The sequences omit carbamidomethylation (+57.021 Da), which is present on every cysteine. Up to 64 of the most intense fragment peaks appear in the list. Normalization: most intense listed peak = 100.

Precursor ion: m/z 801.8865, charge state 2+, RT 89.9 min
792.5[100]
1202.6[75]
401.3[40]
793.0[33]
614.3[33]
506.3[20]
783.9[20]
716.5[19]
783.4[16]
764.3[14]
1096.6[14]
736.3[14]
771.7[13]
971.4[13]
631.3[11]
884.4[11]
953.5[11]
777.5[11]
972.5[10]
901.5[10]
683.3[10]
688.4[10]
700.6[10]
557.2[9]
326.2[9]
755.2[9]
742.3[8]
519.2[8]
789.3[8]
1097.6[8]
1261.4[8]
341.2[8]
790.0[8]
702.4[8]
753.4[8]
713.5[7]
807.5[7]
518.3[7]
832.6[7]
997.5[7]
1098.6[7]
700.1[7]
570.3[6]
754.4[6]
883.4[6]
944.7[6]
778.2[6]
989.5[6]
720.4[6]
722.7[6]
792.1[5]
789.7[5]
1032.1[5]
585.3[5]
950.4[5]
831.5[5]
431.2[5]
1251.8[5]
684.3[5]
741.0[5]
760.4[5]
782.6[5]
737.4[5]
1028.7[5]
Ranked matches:
  SWDELASTVGRPVEG [confident]
PTMs: none
Formula: C69H107N19O25
Mass error: -6.3 ppm
Explained intensity: 44%
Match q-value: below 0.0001
From protein: GTP cyclohydrolase II (AB1Y20_001569, A0AB34K846)
Interpreted peaks:
* 401.3 = y(4)
* 557.2 = y(5)
* 614.3 = y(6)
* 713.5 = y(7)
* 901.5 = y(9)
* 972.5 = y(10)
* 518.3 = b(4)
* 631.3 = b(5)
* 702.4 = b(6)
* 789.3 = b(7)
* 989.5 = b(9)
* 1202.6 = b(11)
* 884.4 = y(9)-NH3
* 971.4 = b(9)-H2O
* 792.5 = precursor-H2O++

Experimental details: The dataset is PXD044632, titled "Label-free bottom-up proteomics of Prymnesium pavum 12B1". Species sampled: Prymnesium parvum. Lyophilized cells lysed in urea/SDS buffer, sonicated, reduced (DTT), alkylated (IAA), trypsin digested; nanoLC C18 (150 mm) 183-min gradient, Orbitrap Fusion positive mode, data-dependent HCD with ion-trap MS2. Experimental condition: strain: 12B1; material: lyophilized cell pellet; extract: tryptic peptides (urea/SDS lysate). Protein cleavage by trypsin. The instrument in this experiment was Orbitrap Fusion; ions were fragmented by CID. Fragment tolerance: 0.5 m/z.